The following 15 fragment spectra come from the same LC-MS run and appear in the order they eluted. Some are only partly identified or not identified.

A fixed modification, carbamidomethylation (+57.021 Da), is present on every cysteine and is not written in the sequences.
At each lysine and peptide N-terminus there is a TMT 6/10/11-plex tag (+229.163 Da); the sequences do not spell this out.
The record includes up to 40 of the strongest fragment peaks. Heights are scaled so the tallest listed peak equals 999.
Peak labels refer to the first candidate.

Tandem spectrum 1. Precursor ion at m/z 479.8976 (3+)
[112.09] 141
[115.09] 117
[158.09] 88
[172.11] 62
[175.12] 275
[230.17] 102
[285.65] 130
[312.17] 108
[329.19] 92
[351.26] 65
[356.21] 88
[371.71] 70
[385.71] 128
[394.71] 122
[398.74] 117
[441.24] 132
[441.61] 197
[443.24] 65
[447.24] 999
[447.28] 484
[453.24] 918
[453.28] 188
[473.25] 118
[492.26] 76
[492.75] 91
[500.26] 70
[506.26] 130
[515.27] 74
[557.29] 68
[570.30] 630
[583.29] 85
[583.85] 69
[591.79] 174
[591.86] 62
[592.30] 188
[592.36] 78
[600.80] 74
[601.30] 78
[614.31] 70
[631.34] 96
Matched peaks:
immonium R-NH3: 112.09
y1-NH3: 158.09
y1: 175.12
cleaved tag: 230.17
y6 2+: 285.65
y3-NH3: 312.17
y3: 329.19
b2-H3PO4: 356.21
b7-H3PO4 2+: 385.71
b3-H3PO4: 443.24
p-H3PO4 3+: 447.24
y5: 473.25
y11 2+: 492.75
b4-H3PO4: 500.26
b10-H3PO4 2+: 506.26
b5-H3PO4: 557.29
y6: 570.30
b12-H3PO4 2+: 583.29
b6-H3PO4: 614.31
Top candidate: GS[+79.9663]SGGGRPGSPGR, strong / GSS[+79.9663]GGGRPGSPGR, very weak
The site of the modification is ambiguous.

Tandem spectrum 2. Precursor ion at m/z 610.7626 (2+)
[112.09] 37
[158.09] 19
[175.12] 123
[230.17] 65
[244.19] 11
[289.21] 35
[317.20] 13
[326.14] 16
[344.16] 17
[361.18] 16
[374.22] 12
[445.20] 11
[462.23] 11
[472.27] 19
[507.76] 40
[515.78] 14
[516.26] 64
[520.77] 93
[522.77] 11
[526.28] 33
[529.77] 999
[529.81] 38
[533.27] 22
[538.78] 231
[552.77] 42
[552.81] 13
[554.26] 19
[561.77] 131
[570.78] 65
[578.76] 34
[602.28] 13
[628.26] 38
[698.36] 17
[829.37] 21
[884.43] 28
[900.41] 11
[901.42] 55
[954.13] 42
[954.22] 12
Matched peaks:
immonium R-NH3: 112.09
y1-NH3: 158.09
y1: 175.12
cleaved tag: 230.17
a1: 289.21
b1: 317.20
y3-NH3: 344.16
y3: 361.18
b2: 374.22
y4-NH3: 445.20
y4: 462.23
y5: 533.27
p-H3PO4 2+: 561.77
p-CH4SO 2+: 578.76
y6-H3PO4: 602.28
Top candidate: SGM[+15.9949]S[+79.9663]ATGER, very strong

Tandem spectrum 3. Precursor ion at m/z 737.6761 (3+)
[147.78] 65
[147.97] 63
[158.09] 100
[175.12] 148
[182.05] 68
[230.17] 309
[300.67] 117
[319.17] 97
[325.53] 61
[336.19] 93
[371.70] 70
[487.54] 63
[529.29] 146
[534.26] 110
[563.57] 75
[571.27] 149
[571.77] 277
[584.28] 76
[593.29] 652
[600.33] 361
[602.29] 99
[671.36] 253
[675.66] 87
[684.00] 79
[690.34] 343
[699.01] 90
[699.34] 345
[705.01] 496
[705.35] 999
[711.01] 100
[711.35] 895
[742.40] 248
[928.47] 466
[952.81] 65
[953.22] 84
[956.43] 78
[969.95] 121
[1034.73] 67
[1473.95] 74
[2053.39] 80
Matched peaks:
y1-NH3: 158.09
y1: 175.12
cleaved tag: 230.17
y3: 319.17
b5: 529.29
y5: 534.26
y13-H3PO4 2+: 593.29
b6: 600.33
b7: 671.36
p-H3PO4 3+: 705.01
b16 2+: 705.35
b8: 742.40
b10: 928.47
b22-H3PO4 2+: 969.95
Top candidate: GGGGAAAAADGGGPGRTS[+79.9663]NTGSR, weak / GGGGAAAAADGGGPGRT[+79.9663]SNTGSR, very weak / GGGGAAAAADGGGPGRTSNT[+79.9663]GSR, very weak
The site of the modification is ambiguous.

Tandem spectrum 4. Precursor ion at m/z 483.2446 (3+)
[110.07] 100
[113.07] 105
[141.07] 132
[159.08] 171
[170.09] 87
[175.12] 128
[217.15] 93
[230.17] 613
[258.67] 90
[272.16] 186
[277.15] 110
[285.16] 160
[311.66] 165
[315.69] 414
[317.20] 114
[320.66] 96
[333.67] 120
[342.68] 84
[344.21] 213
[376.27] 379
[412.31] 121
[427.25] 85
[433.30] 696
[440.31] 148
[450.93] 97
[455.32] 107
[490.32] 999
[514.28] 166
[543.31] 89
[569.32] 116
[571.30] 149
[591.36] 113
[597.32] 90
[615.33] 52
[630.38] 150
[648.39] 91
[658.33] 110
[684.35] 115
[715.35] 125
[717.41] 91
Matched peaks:
int GT-H2O: 141.07
int GT: 159.08
y2 2+: 217.15
cleaved tag: 230.17
y5-H2O 2+: 315.69
b1: 344.21
y1: 376.27
b2-H3PO4: 427.25
y2: 433.30
y3: 490.32
b3-H3PO4: 514.28
y4: 591.36
b4-H3PO4: 615.33
y5-H2O: 630.38
y5: 648.39
y6-H2O: 717.41
Top candidate: NT[+79.9663]STSGTGGK, weak / NTS[+79.9663]TSGTGGK, very weak / NTSTS[+79.9663]GTGGK, very weak
The site of the modification is ambiguous.

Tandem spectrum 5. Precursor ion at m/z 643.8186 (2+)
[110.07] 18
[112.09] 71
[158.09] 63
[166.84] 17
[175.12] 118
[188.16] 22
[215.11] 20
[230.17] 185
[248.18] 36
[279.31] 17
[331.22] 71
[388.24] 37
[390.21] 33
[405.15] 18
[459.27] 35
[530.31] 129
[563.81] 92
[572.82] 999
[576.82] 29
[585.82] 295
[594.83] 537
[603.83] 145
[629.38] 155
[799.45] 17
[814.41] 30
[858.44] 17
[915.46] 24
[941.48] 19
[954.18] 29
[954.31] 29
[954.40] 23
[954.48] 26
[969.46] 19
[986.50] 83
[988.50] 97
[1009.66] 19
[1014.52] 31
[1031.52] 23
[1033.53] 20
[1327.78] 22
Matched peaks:
immonium R-NH3: 112.09
y1-NH3: 158.09
y1: 175.12
y2-NH3: 215.11
cleaved tag: 230.17
b1: 331.22
b2: 388.24
y4: 390.21
b3: 459.27
b4: 530.31
p-H3PO4 2+: 594.83
b5: 629.38
b7-H3PO4: 799.45
y10-H3PO4: 858.44
Top candidate: TGAAVTS[+79.9663]SAGR, moderate / TGAAVT[+79.9663]SSAGR, very weak
The site of the modification is ambiguous.

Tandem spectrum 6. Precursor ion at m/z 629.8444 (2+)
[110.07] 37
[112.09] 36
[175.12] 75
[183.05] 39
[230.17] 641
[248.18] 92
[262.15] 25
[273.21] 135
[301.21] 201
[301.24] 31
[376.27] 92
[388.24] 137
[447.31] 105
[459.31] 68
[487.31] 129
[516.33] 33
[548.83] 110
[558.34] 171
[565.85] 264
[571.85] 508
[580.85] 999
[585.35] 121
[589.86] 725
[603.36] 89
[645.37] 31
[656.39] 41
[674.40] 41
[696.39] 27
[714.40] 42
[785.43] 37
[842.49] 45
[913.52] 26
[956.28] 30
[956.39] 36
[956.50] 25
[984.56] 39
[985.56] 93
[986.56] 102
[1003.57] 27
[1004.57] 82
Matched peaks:
cleaved tag: 230.17
a1: 273.21
b1: 301.21
y1: 376.27
b2: 388.24
y2: 447.31
a3: 459.31
b3: 487.31
y3-H3PO4: 516.33
b4: 558.34
p-H3PO4 2+: 580.85
y4-H3PO4: 603.36
b5: 645.37
y5-H3PO4: 674.40
b6-H3PO4: 714.40
b7-H3PO4: 785.43
Top candidate: ASVASS[+79.9663]AK, very strong

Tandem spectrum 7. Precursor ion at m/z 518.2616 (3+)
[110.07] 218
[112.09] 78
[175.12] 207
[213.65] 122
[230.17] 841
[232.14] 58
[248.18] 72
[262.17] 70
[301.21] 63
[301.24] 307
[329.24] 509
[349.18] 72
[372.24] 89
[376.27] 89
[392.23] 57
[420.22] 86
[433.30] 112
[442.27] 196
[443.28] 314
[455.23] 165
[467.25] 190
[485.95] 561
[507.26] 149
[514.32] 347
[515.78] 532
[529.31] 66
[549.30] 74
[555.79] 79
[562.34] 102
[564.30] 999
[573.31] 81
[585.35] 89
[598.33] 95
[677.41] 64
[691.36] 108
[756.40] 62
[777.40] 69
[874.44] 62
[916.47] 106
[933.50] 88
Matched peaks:
immonium R-NH3: 112.09
y1: 175.12
cleaved tag: 230.17
b1: 301.21
b2: 372.24
y4: 442.27
b3: 443.28
b4: 514.32
y5: 529.31
b5: 585.35
y6-H3PO4: 598.33
Top candidate: AAAAANGTS[+79.9663]SPGIR, moderate / AAAAANGTSS[+79.9663]PGIR, very weak / AAAAANGT[+79.9663]SSPGIR, very weak
The site of the modification is ambiguous.

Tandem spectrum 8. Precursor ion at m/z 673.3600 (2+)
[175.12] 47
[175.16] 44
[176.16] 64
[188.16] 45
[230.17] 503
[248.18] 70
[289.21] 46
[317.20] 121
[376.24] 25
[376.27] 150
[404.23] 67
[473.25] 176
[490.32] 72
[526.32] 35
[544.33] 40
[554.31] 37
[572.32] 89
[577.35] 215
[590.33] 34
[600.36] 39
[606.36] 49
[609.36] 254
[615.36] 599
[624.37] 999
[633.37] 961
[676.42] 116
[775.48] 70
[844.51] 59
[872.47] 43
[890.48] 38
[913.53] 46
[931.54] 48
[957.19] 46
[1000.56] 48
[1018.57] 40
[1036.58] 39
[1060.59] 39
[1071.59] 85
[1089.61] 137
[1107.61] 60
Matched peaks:
cleaved tag: 230.17
a1: 289.21
b1: 317.20
a2: 376.24
y1: 376.27
b2: 404.23
b3-H3PO4: 473.25
y2: 490.32
b4-H3PO4: 572.32
y3: 577.35
p-H3PO4 2+: 624.37
y4: 676.42
y5: 775.48
y6-H3PO4: 844.51
b7-H3PO4: 872.47
y7-H3PO4: 931.54
Top candidate: SSS[+79.9663]VVSNK, very strong

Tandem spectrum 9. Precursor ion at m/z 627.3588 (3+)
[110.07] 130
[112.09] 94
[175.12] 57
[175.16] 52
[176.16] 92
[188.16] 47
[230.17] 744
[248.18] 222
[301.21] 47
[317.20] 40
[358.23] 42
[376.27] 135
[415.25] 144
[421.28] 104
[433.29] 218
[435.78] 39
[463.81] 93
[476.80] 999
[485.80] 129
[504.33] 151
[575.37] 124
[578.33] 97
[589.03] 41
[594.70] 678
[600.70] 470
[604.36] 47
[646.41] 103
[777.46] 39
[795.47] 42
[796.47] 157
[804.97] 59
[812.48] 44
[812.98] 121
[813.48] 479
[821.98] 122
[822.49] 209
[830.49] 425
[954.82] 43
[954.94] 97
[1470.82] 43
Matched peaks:
cleaved tag: 230.17
b1: 301.21
b2: 358.23
y1: 376.27
b3: 415.25
y2: 433.29
b6-H3PO4 2+: 476.80
y3: 504.33
y4: 575.37
p-H3PO4 3+: 594.70
b9-H3PO4 2+: 604.36
y5: 646.41
y7-H2O: 812.48
y7: 830.49
Top candidate: AGGPKT[+79.9663]PSAAAGK, very strong

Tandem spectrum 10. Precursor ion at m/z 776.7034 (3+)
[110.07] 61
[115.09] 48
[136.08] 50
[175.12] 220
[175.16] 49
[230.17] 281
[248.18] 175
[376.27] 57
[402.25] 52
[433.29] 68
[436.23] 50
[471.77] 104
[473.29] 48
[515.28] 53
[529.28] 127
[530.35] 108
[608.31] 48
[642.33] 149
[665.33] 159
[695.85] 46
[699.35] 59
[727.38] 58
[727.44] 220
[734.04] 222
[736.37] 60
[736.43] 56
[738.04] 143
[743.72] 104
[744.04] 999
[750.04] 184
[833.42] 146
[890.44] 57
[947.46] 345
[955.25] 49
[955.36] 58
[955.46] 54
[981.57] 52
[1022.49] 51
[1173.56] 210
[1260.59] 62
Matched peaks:
immonium Y: 136.08
y1: 175.12
cleaved tag: 230.17
b8-H3PO4 2+: 436.23
b10-H3PO4 2+: 529.28
y6: 608.31
b12-H3PO4 2+: 642.33
y7: 665.33
b14-H3PO4 2+: 699.35
y8: 736.37
p-H3PO4 3+: 744.04
y9: 833.42
y10: 890.44
y11: 947.46
y13: 1173.56
y14: 1260.59
Top candidate: GSSRGS[+79.9663]AGVSPEGGPAGGYAAAR, weak / GSS[+79.9663]RGSAGVSPEGGPAGGYAAAR, very weak / GS[+79.9663]SRGSAGVSPEGGPAGGYAAAR, very weak
The site of the modification is ambiguous.

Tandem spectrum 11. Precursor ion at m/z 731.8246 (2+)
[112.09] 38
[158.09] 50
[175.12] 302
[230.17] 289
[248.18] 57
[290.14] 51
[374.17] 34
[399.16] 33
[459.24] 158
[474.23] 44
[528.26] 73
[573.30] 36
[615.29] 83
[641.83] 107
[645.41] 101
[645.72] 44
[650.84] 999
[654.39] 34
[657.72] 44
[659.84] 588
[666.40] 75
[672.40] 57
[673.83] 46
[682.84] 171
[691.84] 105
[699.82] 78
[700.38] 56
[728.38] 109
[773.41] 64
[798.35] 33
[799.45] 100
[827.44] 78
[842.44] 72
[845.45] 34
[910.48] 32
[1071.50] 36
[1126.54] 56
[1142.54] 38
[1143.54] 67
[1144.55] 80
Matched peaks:
immonium R-NH3: 112.09
y1-NH3: 158.09
y1: 175.12
cleaved tag: 230.17
y2: 290.14
y3-NH3: 374.17
b3: 459.24
y4-CH4SO: 474.23
b4-H3PO4: 528.26
y5-CH4SO: 573.30
b5-H3PO4: 615.29
p-H3PO4 2+: 682.84
p-CH4SO 2+: 699.82
b6-H3PO4: 728.38
b7-H3PO4: 827.44
Top candidate: GGDS[+79.9663]SLVM[+15.9949]TDR, moderate / GGDSS[+79.9663]LVM[+15.9949]TDR, very weak
The site of the modification is ambiguous.

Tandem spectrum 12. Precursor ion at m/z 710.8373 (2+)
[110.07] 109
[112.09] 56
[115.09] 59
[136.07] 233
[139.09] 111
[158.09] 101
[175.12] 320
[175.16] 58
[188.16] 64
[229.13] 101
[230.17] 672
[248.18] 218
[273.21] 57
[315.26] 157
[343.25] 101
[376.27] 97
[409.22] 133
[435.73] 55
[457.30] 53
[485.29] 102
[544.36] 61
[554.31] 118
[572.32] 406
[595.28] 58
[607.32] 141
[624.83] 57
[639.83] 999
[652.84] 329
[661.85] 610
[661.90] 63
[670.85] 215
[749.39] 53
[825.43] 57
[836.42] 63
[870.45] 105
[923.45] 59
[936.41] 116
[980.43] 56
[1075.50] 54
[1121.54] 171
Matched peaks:
immonium R-NH3: 112.09
immonium Y: 136.07
y1-NH3: 158.09
y1: 175.12
y2-NH3: 229.13
cleaved tag: 230.17
a1: 315.26
b1: 343.25
y3: 409.22
b3: 457.30
y5: 595.28
p-H3PO4 2+: 661.85
y10-H3PO4: 980.43
Top candidate: LGGT[+79.9663]TSGEYAR, very weak / LGGTTS[+79.9663]GEYAR, very weak / LGGTT[+79.9663]SGEYAR, very weak
The site of the modification is ambiguous.

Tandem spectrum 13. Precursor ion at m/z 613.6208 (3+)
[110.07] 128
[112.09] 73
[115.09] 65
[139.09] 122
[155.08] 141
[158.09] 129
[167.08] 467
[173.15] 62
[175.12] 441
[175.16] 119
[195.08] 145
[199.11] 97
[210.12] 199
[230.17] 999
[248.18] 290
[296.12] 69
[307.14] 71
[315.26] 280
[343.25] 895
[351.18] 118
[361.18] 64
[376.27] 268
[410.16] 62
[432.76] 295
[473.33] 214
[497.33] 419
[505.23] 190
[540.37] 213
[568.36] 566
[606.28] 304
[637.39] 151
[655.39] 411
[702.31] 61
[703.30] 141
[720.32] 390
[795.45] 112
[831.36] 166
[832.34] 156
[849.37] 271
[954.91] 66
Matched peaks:
immonium R-NH3: 112.09
int PG: 155.08
y1-NH3: 158.09
y1: 175.12
cleaved tag: 230.17
a1: 315.26
b1: 343.25
y3: 361.18
b3: 497.33
y5: 505.23
a4: 540.37
b4: 568.36
y6: 606.28
b5-H2O: 637.39
b5: 655.39
y7-H2O: 702.31
y7-NH3: 703.30
y7: 720.32
b7-H3PO4: 795.45
y8-H2O: 831.36
y8-NH3: 832.34
y8: 849.37
Top candidate: LPGASAS[+79.9663]PENTGSGER, very strong

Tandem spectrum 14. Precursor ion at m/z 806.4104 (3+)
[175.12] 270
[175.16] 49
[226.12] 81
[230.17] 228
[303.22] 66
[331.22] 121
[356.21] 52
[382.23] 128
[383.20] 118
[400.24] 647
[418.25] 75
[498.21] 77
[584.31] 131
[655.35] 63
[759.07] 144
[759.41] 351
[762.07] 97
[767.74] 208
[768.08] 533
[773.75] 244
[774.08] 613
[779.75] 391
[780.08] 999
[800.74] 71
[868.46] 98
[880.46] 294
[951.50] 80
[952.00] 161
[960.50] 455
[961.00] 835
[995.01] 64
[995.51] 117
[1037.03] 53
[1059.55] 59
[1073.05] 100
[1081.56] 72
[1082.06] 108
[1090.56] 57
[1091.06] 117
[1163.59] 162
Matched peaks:
y1: 175.12
cleaved tag: 230.17
a1: 303.22
b1: 331.22
y3-NH3: 383.20
b2: 498.21
y5: 584.31
y6: 655.35
p-H3PO4 3+: 773.75
p-H3PO4 3+ iso1: 774.08
p-NH3 3+: 800.74
y17 2+: 868.46
y8: 880.46
y19-H2O 2+: 951.50
y19-NH3 2+: 952.00
y19 2+: 960.50
y19 2+ iso1: 961.00
y20-H3PO4 2+: 995.01
y20-H3PO4 2+ iso1: 995.51
y11-NH3: 1163.59
Top candidate: TS[+79.9663]PSGVQASIGSRPQAPSPQR, strong / TSPS[+79.9663]GVQASIGSRPQAPSPQR, very weak
The site of the modification is ambiguous.

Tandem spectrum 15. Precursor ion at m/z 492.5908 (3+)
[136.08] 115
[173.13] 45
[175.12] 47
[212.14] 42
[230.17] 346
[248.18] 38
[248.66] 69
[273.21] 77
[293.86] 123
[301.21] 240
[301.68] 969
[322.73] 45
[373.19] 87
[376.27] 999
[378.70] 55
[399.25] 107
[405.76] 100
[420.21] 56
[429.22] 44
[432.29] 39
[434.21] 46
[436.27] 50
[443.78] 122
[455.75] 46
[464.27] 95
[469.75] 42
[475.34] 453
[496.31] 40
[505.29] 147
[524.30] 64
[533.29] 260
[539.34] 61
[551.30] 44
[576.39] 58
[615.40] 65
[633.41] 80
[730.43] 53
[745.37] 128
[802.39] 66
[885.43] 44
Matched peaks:
immonium Y: 136.08
cleaved tag: 230.17
a1: 273.21
b1: 301.21
y1: 376.27
a2: 436.27
b2: 464.27
y2: 475.34
b3-H3PO4: 533.29
y3: 576.39
y4-H2O: 615.40
y4: 633.41
y5-H2O: 730.43
b5-H3PO4: 745.37
b6-H3PO4: 802.39
Top candidate: AYS[+79.9663]PDGTVK, very strong

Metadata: The sample was prepared from Chlamydomonas reinhardtii. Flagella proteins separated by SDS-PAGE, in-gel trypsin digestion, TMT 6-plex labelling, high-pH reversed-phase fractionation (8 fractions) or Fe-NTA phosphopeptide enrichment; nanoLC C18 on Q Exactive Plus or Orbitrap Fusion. Sample details: method: TMT 6-plex, Q Exactive Plus. Enzymatic digestion was performed using trypsin. Ion dissociation was performed by HCD.